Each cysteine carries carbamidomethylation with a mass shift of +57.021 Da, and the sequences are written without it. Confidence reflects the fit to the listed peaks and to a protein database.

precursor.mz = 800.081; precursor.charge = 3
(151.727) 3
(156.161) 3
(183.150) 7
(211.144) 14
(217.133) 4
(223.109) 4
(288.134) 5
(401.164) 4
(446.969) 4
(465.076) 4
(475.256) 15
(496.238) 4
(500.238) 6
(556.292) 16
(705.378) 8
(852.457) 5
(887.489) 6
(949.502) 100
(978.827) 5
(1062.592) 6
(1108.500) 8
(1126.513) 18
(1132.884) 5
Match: EWIDKNDPGAPLIPFSGALETK
ID confidence: low
Marked peaks: {"internal-PL-CO": 183.150, "internal-PL": 211.144, "a2": 288.134, "y9++": 475.256, "y7": 705.378, "y8": 852.457, "y9": 949.502, "y10": 1062.592, "b10-H2O": 1108.500, "b10": 1126.513}

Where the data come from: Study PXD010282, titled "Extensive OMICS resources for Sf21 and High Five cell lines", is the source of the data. Organisms in this study: Spodoptera frugiperda and Trichoplusia ni. The sample: strain: High Five; material: cells; extract: tryptic peptides, high pH reversed-phase prefractionated; method: MaxQuant Andromeda peak list, HCD FTMS. The proteins underwent trypsin digestion. The peak lists were processed by MaxQuant, which moves fragments of known charge to their 1+ m/z.